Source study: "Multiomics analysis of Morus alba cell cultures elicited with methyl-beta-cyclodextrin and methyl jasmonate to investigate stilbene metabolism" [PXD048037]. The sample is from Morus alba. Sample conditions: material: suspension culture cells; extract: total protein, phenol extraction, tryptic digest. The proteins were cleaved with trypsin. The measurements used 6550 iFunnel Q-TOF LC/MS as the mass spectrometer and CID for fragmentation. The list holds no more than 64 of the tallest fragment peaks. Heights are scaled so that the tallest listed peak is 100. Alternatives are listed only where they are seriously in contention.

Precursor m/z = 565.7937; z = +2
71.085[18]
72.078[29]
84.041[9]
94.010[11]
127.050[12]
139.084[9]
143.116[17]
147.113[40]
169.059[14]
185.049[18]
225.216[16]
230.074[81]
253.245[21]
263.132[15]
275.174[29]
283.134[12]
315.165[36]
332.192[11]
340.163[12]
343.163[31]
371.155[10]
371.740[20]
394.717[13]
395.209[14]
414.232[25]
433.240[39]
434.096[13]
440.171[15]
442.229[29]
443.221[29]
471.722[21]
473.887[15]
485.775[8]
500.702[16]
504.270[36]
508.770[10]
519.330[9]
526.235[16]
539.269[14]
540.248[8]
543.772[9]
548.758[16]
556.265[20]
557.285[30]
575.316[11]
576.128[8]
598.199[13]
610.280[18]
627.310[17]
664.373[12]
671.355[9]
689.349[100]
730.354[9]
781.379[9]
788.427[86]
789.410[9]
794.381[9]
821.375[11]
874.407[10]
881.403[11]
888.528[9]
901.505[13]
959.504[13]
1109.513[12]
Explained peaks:
- 689.349: y7
- 788.427: y8
- 230.074: b3
- 147.113: y1
- 433.240: y4
- 315.165: y3-NH3
- 504.270: y5
- 343.163: b4
- 557.285: prec-NH3 2+
- 275.174: y2
- 442.229: b5
- 72.078: Imm-V
- 414.232: a5
- 556.265: b6
- 610.280: b7-NH3
- 627.310: b7
- 394.717: y8 2+
- 901.505: y9
- 332.192: y3
- 575.316: y6
- 671.355: y7-H2O
- 781.379: b9-H2O
Top hit: N[Deamidated]GGLVNAATGQK [fairly high]
Modified residues: deamidation on N1
Chemical formula: C46H79N15O18
Precursor mass error: +0.1 ppm
Backbone bonds with an ion: 9 of 11
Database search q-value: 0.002
Protein match: Chaperone protein (L484_004713, W9RSC3)
Location: 864-875
Neutral mass: 1129.573 Da